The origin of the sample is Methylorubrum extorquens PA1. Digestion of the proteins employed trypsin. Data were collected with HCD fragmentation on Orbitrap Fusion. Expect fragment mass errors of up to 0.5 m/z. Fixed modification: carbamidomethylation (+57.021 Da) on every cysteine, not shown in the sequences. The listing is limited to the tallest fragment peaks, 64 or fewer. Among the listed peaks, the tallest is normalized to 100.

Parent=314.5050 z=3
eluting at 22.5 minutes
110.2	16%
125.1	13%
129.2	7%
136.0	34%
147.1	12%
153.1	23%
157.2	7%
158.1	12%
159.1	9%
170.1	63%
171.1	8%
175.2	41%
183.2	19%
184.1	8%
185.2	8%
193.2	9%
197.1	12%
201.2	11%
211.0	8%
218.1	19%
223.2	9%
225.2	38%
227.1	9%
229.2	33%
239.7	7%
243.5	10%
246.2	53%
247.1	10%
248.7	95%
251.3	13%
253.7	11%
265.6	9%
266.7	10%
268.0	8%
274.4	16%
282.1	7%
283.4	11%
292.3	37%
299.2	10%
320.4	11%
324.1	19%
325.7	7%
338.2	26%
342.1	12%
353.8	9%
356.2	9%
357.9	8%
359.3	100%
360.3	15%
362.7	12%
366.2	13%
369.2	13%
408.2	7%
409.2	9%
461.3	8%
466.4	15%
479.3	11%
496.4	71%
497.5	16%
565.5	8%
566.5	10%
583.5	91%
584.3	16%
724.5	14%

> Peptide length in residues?
The peptide has 8 residues.

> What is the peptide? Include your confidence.
INMSHLAR
Est. probability: 0.99
Not ruled out: -

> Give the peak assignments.
  110.2 imm. H
  157.2 y1-18
  158.1 y1-17
  175.2 y1
  229.2 y2-17
  239.7 y4-18^2+
  246.2 y2
  248.7 y4^2+
  283.4 b5-18^2+ or y5-18^2+
  292.3 y5^2+ or b5^2+
  357.9 y6^2+
  359.3 b3 or y3
  496.4 y4
  497.5 y4 M+1
  583.5 y5
  584.3 y5 M+1

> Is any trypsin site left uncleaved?
No.

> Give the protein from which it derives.
Pyruvate kinase (pyk, A0A1S1P7P5), residues 36 to 43.